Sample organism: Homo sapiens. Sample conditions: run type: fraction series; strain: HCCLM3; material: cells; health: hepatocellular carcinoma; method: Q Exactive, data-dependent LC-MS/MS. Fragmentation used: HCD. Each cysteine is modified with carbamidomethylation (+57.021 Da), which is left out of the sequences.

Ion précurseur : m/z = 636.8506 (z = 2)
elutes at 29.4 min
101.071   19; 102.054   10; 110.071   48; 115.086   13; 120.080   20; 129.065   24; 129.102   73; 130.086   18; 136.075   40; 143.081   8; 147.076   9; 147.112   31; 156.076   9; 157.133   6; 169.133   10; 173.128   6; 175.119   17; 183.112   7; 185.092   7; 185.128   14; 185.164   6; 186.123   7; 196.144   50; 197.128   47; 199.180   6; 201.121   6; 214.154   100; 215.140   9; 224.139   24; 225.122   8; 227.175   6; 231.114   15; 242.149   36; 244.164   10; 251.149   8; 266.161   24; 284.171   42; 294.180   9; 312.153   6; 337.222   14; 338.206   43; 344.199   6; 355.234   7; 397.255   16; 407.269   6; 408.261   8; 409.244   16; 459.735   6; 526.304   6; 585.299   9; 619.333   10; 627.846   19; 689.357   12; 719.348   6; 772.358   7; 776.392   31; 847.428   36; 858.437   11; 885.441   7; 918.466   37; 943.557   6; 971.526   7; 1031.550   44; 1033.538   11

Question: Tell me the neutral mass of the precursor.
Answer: A neutral mass of 1271.687 Da follows from (m/z − 1.00728) × 2.

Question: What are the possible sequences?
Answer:
1. QILAASYELHK (almost certain, 99%)

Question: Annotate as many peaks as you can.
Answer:
a1: 101.071
immonium E: 102.054
immonium H: 110.071
int AA-CO: 115.086
y1-H2O: 129.102
y1-NH3: 130.086
immonium Y: 136.075
int AA: 143.081
y1: 147.112
int LA-CO: 157.133
int LA: 185.128
int IL-CO: 199.180
a2: 214.154
b2-H2O: 224.139
b2-NH3: 225.122
int IL: 227.175
b2: 242.149
int LH: 251.149
y2-H2O: 266.161
y2: 284.171
b3-H2O: 337.222
b3-NH3: 338.206
b3: 355.234
y3: 397.255
b4-H2O: 408.261
b4-NH3: 409.244
y8 2+: 459.735
prec-H2O 2+: 627.846
y5: 689.357
y6: 776.392
y7: 847.428
b8-H2O: 858.437
y8: 918.466
b9-H2O: 971.526
y9: 1031.550

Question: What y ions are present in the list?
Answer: y1, y2, y3, y5, y6, y7, y8 and y9.

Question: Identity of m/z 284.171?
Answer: For m/z 284.171, the assignment is y2: the last 2 residues (HK), charge 1+.